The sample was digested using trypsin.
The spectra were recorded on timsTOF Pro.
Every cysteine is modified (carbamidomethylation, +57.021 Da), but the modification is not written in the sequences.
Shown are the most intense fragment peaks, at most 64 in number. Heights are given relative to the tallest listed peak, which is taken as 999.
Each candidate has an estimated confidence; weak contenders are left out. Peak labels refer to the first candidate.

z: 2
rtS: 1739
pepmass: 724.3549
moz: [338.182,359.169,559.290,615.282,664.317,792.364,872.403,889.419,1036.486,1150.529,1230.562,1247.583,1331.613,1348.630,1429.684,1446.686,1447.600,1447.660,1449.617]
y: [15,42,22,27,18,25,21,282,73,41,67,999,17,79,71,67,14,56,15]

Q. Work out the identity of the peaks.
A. y9 = 1247.58, y6 = 889.42, y10 = 1348.63, y7 = 1036.49, y9-NH3 = 1230.56, PNF internal = 359.17, y8 = 1150.53, y5 = 792.36, b5 = 559.29, y10-NH3 = 1331.61, y2 = 338.18

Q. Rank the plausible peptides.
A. VTPNFPQYYYR (very strong)